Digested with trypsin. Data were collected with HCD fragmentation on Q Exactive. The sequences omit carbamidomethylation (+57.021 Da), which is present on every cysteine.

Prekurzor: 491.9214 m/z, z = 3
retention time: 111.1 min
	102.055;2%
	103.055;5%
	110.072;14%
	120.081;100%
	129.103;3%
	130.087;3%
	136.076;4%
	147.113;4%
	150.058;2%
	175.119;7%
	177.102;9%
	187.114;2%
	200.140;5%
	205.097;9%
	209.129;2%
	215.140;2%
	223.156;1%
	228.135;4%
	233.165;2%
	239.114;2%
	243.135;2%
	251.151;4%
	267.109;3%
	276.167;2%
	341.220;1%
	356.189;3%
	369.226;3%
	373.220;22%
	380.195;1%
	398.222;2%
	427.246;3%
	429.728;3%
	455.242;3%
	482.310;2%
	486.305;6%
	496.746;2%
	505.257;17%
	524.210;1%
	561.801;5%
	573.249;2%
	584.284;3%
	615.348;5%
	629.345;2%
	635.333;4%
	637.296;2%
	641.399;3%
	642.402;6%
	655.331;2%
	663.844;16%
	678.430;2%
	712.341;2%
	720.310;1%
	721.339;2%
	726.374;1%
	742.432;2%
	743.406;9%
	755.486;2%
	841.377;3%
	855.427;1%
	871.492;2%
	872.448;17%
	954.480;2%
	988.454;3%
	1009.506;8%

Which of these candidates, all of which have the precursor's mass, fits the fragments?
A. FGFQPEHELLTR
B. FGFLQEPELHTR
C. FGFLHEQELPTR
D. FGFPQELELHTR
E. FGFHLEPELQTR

C
For the b and y ions, the match counts are 6 for A, 8 for B, 15 for C, 6 for D and 8 for E.

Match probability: 99%
Explained peaks: 175.119 = y1 +R; 276.167 = y2 +T; 373.220 = y3 +P; 187.114 = y3^2; 486.305 = y4 +L; 615.348 = y5 +E; 743.406 = y6 +Q; 872.448 = y7 +E; 1009.506 = y8 +H; 505.257 = y8^2; 561.801 = y9^2 +L; 635.333 = y10^2 +F; 663.844 = y11^2 +G; 205.097 = b2 +FG; 988.454 = b8; 726.374 = y6-NH3; 855.427 = y7-NH3; 496.746 = y8-NH3^2; 655.331 = y11-NH3^2; 177.102 = a2; 223.156 = int LH-CO; 239.114 = int HE-CO; 251.151 = int LH; 267.109 = int HE; 380.195 = int LHE; 398.222 = int FLH; 455.242 = int GFLH; 524.210 = int HEQE; 102.055 = Imm-E; 110.072 = Imm-H; 120.081 = Imm-F
Likely interfering peptide: IELM[Oxidation]LPPR/2 at m/z 492.78, with 243.135 = b2; 369.226 = y3; 482.310 = y4; 629.345 = y5; 742.432 = y6